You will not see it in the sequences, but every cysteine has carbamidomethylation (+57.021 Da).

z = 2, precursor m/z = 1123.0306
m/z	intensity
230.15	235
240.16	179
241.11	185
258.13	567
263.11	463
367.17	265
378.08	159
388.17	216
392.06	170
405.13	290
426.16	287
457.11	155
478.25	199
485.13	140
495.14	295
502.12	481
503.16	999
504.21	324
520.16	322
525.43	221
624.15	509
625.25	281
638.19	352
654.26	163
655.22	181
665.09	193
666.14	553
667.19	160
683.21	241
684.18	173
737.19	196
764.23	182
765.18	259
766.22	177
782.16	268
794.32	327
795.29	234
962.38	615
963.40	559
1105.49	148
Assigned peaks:
m/z 367.17: y3 +GYK
m/z 495.14: y4 +Q
m/z 624.15: y5 +E
m/z 737.19: y6 +I
m/z 794.32: y7 +G
m/z 962.38: y9 +PA
m/z 258.13: b2 +QE
m/z 405.13: b3 +F
m/z 520.16: b4 +D
m/z 683.21: b5 +Y
m/z 478.25: y4-NH3
m/z 240.16: b2-H2O
m/z 241.11: b2-NH3
m/z 388.17: b3-NH3
m/z 502.12: b4-H2O
m/z 503.16: b4-NH3
m/z 666.14: b5-NH3
m/z 764.23: b6-H2O
m/z 765.18: b6-NH3
m/z 1105.49: b9-H2O
m/z 230.15: a2
m/z 655.22: a5
m/z 782.16: b6 or y14^2
m/z 504.21: b4-NH3+i
m/z 667.19: b5-NH3+i
Hits:
- QEFDYVIIDCPAGIEQGYK, probability 99%
Calculated mass: 2244.0409 Da | Precursor error: +2.6 ppm | Intensity explained: 69% | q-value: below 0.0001 | Organism: Bacillus subtilis

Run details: Sampled organism(s): Bacillus subtilis subsp. subtilis NCIB 3610 = ATCC 6051 = DSM 10. Conditions of this sample: strain: NCIB 3610; material: pellicle biofilm cells; time: 28 h. Digestion of the proteins employed trypsin. MS2 fragmentation method: HCD. Fragment masses are of low resolution, good to about 0.5 m/z.